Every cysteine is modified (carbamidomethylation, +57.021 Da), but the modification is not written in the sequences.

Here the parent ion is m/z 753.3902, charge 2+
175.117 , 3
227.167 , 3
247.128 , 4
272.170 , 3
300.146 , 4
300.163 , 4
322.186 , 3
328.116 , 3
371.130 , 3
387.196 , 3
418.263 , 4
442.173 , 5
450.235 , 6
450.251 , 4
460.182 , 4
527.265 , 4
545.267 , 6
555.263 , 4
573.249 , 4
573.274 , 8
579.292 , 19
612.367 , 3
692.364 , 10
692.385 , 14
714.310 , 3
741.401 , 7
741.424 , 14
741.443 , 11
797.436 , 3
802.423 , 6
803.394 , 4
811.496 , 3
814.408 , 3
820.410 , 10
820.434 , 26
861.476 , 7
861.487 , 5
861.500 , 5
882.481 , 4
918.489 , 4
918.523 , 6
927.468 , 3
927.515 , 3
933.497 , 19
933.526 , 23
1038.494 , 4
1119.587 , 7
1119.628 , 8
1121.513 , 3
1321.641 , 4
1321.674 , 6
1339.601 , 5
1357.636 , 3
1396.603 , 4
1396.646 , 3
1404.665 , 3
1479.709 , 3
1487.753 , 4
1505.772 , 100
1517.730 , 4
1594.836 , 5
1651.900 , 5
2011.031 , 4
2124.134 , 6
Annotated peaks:
175.117 y1+
322.186 y2+
450.251 y3+
460.182 int(ADSW)
555.263 b5-H2O+
573.274 b5+
579.292 y4+
692.364 y5+
802.423 y6-H2O+
803.394 y6-NH3+
814.408 b7+
820.434 y6+
933.526 y7+
1119.587 y8+
1321.641 y10+
1505.772 precursor+
Proposed peptides: {"IADSWIQIEQFR": "very high"}
Precursor error: -1.0 ppm; Cleavages seen: 9 of 11; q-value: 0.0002; Stretches of unproven order: I1-A2, D3-S4

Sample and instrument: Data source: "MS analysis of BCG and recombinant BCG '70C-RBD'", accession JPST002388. Digestion was done with trypsin. Which instrument? TripleTOF 5600.